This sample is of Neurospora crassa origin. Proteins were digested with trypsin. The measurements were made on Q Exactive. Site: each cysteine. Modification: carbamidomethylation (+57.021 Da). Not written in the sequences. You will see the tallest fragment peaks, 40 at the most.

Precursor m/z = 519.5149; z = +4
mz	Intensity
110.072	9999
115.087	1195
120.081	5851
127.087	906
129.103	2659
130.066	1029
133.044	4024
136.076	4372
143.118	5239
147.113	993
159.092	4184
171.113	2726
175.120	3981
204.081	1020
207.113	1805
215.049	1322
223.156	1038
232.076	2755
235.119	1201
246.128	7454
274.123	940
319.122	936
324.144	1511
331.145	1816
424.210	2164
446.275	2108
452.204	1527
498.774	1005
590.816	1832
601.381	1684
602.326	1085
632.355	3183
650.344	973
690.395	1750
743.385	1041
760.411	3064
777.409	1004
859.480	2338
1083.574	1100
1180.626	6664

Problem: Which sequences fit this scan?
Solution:
  VACIGAWHPSHVQWTVAR (99%)

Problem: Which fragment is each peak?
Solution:
  175.120 y1+
  446.275 y4+
  632.355 y5+
  760.411 y6+
  859.480 y7+
  498.774 y8++
  1083.574 y9+
  1180.626 y10+
  590.816 y10++
  171.113 b2+
  331.145 b3+
  743.385 y6-NH3+
  650.344 y11-H2O++
  143.118 a2+
  204.081 internal-AC-CO
  232.076 internal-AC
  235.119 internal-HP
  246.128 internal-CI-CO
  274.123 internal-CI
  324.144 internal-WH
  452.204 internal-GAWH
  110.072 imm(H)
  133.044 imm(C(cam))
  159.092 imm(W)

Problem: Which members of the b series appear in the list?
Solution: b2 and b3.

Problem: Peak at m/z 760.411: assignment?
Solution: Ion y6+ is the peak at m/z 760.411: the last 6 residues (QWTVAR), charge 1+.

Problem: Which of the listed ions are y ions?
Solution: y1, y4, y5, y6, y7, y8, y9 and y10.